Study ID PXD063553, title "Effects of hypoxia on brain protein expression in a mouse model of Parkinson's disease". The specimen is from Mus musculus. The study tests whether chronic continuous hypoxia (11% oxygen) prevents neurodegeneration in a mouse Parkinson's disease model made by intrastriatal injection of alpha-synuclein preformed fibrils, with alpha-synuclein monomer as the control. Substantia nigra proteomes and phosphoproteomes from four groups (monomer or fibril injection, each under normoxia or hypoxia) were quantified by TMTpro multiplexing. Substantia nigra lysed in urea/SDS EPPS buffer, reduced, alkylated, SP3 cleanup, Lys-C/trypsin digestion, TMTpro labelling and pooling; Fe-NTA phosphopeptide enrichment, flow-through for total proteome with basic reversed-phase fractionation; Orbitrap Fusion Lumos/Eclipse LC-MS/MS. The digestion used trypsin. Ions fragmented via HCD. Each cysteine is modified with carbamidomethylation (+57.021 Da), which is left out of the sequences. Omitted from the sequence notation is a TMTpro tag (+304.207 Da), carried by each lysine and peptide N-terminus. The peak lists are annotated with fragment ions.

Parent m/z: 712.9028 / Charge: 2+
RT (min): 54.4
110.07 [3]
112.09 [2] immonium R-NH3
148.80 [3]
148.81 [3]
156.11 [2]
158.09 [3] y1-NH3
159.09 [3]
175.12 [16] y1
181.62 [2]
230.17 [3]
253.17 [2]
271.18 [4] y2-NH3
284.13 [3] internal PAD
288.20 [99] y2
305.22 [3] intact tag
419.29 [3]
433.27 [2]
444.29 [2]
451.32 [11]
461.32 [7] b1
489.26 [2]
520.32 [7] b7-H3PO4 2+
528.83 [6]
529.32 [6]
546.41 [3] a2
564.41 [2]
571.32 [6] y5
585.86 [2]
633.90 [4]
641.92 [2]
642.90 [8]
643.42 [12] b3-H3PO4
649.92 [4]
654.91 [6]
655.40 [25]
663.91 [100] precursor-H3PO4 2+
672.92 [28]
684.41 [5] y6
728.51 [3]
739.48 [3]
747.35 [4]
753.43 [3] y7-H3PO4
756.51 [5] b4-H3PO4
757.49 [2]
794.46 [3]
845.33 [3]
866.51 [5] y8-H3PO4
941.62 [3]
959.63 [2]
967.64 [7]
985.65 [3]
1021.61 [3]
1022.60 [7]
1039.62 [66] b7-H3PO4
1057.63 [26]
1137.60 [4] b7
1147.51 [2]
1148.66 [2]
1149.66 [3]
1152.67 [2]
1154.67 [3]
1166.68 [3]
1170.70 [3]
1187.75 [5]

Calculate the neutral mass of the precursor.
The calculation (m/z − 1.00728) × 2 returns 1423.791 Da.

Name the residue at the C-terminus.
Arginine (R).

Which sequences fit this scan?
- RLS(ph)LPADIR (0.99)

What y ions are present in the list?
y1, y2, y5 and y6.